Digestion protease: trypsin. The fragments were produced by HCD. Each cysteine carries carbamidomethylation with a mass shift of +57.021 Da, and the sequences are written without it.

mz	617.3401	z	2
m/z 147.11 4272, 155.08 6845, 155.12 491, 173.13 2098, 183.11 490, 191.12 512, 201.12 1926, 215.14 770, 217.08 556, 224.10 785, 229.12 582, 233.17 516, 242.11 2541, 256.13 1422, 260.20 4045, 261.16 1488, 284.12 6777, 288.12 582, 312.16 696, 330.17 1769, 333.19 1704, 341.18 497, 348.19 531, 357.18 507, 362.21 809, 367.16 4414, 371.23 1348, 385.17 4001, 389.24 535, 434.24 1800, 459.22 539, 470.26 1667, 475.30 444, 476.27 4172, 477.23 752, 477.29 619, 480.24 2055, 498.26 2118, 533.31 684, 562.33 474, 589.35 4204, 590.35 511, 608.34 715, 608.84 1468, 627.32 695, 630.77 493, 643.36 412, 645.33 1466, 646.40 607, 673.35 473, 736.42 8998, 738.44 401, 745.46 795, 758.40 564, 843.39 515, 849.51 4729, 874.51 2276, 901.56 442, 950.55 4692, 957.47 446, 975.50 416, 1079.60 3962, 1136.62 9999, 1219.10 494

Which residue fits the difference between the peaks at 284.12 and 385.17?
The residue matching the gap of 101.05 is threonine (T), residue mass 101.05.

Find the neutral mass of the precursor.
Mass (neutral) 1232.666 Da, computed as (m/z − 1.00728) × 2.

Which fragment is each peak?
{"147.11": "y1+ +K", "260.20": "y2+ +I", "389.24": "y3+ +E", "476.27": "y4+ +S", "589.35": "y5+ +L", "736.42": "y6+ +F", "849.51": "y7+ +I", "950.55": "y8+ +T", "1079.60": "y9+ +E", "1136.62": "y10+ +G", "155.08": "b2+ +PG", "284.12": "b3+ +E", "385.17": "b4+ +T", "498.26": "b5+ +I", "645.33": "b6+ +F", "758.40": "b7+ +L", "371.23": "y3-H2O+", "367.16": "b4-H2O+", "480.24": "b5-H2O+", "256.13": "a3+", "357.18": "a4+", "470.26": "a5+", "608.34": "parent-H2O++", "173.13": "int. LS-CO", "183.11": "int. LS-H2O", "201.12": "int. LS", "215.14": "int. TI", "217.08": "int. SE", "233.17": "int. IF-CO", "261.16": "int. IF", "288.12": "int. GET", "312.16": "int. LSE-H2O", "330.17": "int. LSE", "348.19": "int. FLS", "362.21": "int. TIF"}

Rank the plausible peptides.
PGETIFLSEIK (0.99)

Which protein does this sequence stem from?
Ribosome maturation factor RimM (rimM, Q6ML96, Bdellovibrio bacteriovorus), residues 97 to 107.